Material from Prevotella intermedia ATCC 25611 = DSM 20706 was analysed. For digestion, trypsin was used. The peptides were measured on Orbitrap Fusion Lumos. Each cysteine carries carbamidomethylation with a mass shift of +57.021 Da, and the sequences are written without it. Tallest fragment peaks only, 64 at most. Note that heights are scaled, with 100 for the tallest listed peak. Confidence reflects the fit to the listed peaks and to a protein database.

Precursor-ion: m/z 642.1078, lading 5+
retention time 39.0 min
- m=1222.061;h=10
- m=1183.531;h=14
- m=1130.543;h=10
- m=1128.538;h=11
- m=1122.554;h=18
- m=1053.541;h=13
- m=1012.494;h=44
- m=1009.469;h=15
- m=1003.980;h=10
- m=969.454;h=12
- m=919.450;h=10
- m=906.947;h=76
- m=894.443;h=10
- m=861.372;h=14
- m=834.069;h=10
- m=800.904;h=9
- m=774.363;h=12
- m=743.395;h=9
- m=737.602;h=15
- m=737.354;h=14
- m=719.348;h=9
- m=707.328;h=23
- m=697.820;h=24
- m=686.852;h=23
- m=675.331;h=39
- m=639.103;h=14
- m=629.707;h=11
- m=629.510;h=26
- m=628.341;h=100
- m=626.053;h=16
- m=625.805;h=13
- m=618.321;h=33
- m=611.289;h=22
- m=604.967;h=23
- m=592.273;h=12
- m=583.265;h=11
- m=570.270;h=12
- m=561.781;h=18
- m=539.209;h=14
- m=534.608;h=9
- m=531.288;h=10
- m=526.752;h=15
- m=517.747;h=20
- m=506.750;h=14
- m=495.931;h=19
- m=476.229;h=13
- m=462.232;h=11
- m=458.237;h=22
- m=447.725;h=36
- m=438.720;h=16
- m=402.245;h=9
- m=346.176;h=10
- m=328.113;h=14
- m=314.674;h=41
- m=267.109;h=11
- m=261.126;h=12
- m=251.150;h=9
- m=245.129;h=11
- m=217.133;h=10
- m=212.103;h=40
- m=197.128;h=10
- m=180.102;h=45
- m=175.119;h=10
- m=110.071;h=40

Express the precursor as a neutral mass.
The expression (m/z − 1.00728) × 5 evaluates to 3205.503 Da.

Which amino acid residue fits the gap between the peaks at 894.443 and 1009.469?
Gap: 115.026 | Match: aspartate (D) | Residue mass: 115.027

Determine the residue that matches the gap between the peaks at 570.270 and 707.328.
The observed gap, 137.058, agrees with the residue mass of histidine (H), 137.059.

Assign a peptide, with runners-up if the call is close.
1. LM[Oxidation]ATHHPFTMPNPDDLHLLDEHPEQVR	confident, 99%

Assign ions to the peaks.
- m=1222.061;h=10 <?>
- m=1183.531;h=14 <b10>
- m=1130.543;h=10 <?>
- m=1128.538;h=11 <y19++>
- m=1122.554;h=18 <y9>
- m=1053.541;h=13 <?>
- m=1012.494;h=44 <y17++>
- m=1009.469;h=15 <y8>
- m=1003.980;h=10 <y17-NH3++>
- m=969.454;h=12 <?>
- m=919.450;h=10 <?>
- m=906.947;h=76 <y15++>
- m=894.443;h=10 <y7>
- m=861.372;h=14 <b15++>
- m=834.069;h=10 <y21+++>
- m=800.904;h=9 <y13++>
- m=774.363;h=12 <?>
- m=743.395;h=9 <y12++>
- m=737.602;h=15 <?>
- m=737.354;h=14 <?>
- m=719.348;h=9 <?>
- m=707.328;h=23 <b6>
- m=697.820;h=24 <b12++>
- m=686.852;h=23 <y11++>
- m=675.331;h=39 <y17+++>
- m=639.103;h=14 <?>
- m=629.707;h=11 <?>
- m=629.510;h=26 <?>
- m=628.341;h=100 <y5>
- m=626.053;h=16 <?>
- m=625.805;h=13 <?>
- m=618.321;h=33 <y10++>
- m=611.289;h=22 <?>
- m=604.967;h=23 <y15+++>
- m=592.273;h=12 <b10++>
- m=583.265;h=11 <b10-H2O++>
- m=570.270;h=12 <b5>
- m=561.781;h=18 <y9++>
- m=539.209;h=14 <internal-PNPDD>
- m=534.608;h=9 <?>
- m=531.288;h=10 <y4>
- m=526.752;h=15 <b9++>
- m=517.747;h=20 <b9-H2O++>
- m=506.750;h=14 <?>
- m=495.931;h=19 <y12+++>
- m=476.229;h=13 <b8++>
- m=462.232;h=11 <?>
- m=458.237;h=22 <y11+++>
- m=447.725;h=36 <y7++>
- m=438.720;h=16 <y7-H2O++>
- m=402.245;h=9 <y3>
- m=346.176;h=10 <internal-PFT>
- m=328.113;h=14 <internal-PDD>
- m=314.674;h=41 <y5++>
- m=267.109;h=11 <internal-EH>
- m=261.126;h=12 <b2>
- m=251.150;h=9 <internal-LH>
- m=245.129;h=11 <internal-PF>
- m=217.133;h=10 <internal-PF-CO>
- m=212.103;h=40 <internal-PN>
- m=197.128;h=10 <b2-CH4SO>
- m=180.102;h=45 <?>
- m=175.119;h=10 <y1>
- m=110.071;h=40 <imm(H)>